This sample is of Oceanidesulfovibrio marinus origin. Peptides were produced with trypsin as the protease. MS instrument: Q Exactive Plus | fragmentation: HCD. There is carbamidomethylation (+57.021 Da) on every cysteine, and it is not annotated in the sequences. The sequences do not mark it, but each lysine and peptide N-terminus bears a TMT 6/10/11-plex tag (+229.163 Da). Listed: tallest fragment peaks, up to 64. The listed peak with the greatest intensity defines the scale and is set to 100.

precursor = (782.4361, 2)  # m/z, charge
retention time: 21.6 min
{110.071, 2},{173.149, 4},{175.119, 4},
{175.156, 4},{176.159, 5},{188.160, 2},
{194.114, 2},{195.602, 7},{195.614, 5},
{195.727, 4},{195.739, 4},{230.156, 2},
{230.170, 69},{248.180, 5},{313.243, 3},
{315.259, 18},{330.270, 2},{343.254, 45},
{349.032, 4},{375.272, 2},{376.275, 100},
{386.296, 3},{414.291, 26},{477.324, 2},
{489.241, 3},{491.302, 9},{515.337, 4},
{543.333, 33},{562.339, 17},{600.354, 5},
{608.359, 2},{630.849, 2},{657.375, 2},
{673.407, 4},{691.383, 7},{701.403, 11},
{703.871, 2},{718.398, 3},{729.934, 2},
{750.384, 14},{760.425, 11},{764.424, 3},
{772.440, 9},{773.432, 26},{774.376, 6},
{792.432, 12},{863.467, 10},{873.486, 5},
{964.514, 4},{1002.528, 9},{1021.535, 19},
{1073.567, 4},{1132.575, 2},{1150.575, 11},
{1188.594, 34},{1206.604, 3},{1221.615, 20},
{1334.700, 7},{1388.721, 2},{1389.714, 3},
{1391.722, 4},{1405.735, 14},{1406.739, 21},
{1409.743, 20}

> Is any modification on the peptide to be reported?
None to report.

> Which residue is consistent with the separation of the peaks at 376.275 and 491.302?
The separation is 115.027, consistent with aspartate (D) at residue mass 115.027.

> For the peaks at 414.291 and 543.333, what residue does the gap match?
They sit 129.042 apart, and that matches glutamate (E) (residue mass 129.043).

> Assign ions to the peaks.
y1 +K at 376.275, y2 +D at 491.302, y3 +A at 562.339, y4 +E at 691.383, y5 +T at 792.432, y6 +A at 863.467, y7 +T at 964.514, y8 +G at 1021.535, y9 +E at 1150.575, y10 +A at 1221.615, b1 +L at 343.254, b2 +A at 414.291, b3 +E at 543.333, b4 +G at 600.354, b5 +T at 701.403, b6 +A at 772.440, b7 +T at 873.486, b8 +E at 1002.528, b9 +A at 1073.567, b10 +D at 1188.594, y9-H2O at 1132.575, a1 at 315.259, a2 at 386.296, a3 at 515.337, a5 at 673.407, precursor-H2O^2 at 773.432, whole tag at 230.170

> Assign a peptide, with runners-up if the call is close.
* LAEGTATEADK 99%

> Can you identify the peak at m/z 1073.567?
Peak m/z 1073.567 -> b9: the first 9 residues (LAEGTATEA), charge 1+.

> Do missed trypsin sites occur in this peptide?
No, none.

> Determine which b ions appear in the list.
b1, b2, b3, b4, b5, b6, b7, b8, b9 and b10.